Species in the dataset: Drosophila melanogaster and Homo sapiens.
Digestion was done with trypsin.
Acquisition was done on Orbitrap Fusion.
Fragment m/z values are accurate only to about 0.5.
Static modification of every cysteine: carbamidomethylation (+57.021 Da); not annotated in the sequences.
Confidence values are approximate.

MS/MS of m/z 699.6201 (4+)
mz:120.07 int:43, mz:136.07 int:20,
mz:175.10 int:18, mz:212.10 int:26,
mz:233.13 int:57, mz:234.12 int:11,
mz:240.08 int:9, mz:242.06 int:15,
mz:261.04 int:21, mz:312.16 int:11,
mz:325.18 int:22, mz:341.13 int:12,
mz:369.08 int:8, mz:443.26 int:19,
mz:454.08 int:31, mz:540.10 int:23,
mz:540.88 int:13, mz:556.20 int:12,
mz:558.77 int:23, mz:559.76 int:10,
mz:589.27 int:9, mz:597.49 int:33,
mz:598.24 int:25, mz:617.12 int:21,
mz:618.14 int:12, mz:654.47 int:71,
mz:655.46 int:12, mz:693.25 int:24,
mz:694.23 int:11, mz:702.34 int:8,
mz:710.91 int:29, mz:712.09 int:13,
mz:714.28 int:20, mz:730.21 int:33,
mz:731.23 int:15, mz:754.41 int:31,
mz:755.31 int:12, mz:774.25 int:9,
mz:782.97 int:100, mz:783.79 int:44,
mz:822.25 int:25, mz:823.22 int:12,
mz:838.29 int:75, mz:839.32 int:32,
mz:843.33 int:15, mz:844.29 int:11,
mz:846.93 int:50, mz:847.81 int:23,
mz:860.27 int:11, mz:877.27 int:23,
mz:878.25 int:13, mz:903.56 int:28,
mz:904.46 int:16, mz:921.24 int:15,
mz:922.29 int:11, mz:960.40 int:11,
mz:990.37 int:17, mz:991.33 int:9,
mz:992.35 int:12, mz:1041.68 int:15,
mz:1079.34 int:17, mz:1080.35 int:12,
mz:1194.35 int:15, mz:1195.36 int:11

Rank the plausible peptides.
FLPNLEYLLQGSILDSAVEHLMHR
Probability: 99%

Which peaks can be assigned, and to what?
120.07 Imm-F | 136.07 Imm-Y | 175.10 y1 | 233.13 a2 | 261.04 b2 | 312.16 y2 | 443.26 y3 | 454.08 b4-H2O | 556.20 y4 | 654.47 y11^2 | 693.25 y5 | 694.23 y5 13C | 710.91 y12^2 | 714.28 b6 | 754.41 y13^2 | 782.97 y14^2 | 822.25 y6 | 823.22 y6 13C | 846.93 y15^2 | 860.27 b7-NH3 | 877.27 b7 | 878.25 b7 13C | 903.56 y16^2 | 921.24 y7 | 922.29 y7 13C | 960.40 y17^2 | 990.37 b8 | 991.33 b8 13C | 992.35 y8 | 1041.68 y18^2 | 1079.34 y9 | 1080.35 y9 13C | 1194.35 y10 | 1195.36 y10 13C

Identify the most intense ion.
Ion: y14^2. m/z: 782.97. Corresponds to the last 14 residues (GSILDSAVEHLMHR), charge 2+.